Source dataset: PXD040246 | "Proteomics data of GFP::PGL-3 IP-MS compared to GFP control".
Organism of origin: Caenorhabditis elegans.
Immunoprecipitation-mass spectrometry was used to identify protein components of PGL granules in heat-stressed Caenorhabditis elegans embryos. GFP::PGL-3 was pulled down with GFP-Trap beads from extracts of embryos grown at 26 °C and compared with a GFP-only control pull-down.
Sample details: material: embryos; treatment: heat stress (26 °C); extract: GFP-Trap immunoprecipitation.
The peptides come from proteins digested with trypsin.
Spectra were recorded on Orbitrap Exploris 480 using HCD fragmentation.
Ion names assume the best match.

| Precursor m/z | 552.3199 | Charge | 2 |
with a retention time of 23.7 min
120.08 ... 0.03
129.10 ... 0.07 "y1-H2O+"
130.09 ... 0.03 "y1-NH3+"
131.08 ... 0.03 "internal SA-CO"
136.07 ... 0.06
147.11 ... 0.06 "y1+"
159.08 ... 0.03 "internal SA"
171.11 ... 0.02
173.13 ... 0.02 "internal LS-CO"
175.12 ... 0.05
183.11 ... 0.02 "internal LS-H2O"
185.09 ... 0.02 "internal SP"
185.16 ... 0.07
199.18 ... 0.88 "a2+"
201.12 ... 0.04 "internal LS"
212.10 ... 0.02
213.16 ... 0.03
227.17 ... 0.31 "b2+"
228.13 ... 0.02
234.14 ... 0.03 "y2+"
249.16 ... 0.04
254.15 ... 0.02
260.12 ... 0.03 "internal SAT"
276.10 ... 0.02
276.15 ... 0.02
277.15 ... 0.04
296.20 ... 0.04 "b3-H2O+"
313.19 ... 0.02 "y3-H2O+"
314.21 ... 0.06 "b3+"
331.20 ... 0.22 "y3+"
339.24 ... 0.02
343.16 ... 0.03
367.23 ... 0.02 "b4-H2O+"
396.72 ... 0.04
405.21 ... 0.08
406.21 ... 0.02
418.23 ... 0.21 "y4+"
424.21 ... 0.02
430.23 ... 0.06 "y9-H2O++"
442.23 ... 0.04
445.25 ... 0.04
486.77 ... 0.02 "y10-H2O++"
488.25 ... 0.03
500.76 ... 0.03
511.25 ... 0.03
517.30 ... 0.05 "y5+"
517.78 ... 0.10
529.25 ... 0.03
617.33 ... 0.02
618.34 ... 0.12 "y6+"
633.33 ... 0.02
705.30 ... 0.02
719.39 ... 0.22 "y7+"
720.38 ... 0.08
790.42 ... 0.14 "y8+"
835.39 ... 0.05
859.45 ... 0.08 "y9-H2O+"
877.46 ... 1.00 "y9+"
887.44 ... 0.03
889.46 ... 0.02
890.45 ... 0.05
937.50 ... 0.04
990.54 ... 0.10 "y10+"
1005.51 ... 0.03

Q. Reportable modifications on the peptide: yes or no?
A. No, nothing to report.

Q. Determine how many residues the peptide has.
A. 11 residues.

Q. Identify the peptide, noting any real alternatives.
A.
1. LLSATTVSPSK - 0.99

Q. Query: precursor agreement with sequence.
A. That is an error of +1.7 ppm, since the calculated m/z is 552.3190.

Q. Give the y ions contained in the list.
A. y1, y2, y3, y4, y5, y6, y7, y8, y9 and y10.

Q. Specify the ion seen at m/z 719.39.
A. The peak at m/z 719.39 belongs to y7+, i.e. the last 7 residues (TTVSPSK), charge 1+.

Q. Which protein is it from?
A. Dolichyl-diphosphooligosaccharide--protein glycosyltransferase subunit 1 (ribo-1, Q9GZH4), residues 164 to 174.